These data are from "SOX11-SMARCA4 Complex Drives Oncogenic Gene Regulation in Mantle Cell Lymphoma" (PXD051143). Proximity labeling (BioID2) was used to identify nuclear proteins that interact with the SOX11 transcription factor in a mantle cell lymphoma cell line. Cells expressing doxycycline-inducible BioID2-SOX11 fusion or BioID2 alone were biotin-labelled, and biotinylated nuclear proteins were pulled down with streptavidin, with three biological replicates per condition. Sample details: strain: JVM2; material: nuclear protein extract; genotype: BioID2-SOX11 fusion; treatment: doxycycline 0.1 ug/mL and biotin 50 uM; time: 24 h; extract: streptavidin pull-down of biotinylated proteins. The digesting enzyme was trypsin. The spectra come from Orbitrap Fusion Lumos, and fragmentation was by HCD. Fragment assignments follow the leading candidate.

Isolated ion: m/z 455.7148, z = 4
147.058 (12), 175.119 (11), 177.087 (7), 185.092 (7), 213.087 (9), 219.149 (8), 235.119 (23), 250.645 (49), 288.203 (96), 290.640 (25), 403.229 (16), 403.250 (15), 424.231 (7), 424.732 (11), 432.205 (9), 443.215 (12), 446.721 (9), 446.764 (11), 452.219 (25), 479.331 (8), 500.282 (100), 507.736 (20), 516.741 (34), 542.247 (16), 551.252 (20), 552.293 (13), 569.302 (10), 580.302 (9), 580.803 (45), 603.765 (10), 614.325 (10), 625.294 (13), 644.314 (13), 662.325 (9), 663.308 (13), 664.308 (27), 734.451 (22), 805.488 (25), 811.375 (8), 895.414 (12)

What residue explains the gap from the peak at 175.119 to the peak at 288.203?
Measured gap 113.084 versus residue mass 113.084: a match to leucine or isoleucine (L/I).

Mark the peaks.
175.119 = y1 | 185.092 = internal PS | 213.087 = internal PD | 235.119 = b2 | 250.645 = y4++ | 288.203 = y2 | 403.229 = y3 | 443.215 = b9-H2O++ | 452.219 = b9++ | 500.282 = y4 | 507.736 = b10-H2O++ | 516.741 = b10++ | 603.765 = b11++ | 614.325 = y5 | 644.314 = b6-H2O | 662.325 = b6

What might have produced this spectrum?
HPSKPDPSGEC[Propionamide]NPDLR (fairly high, 90%)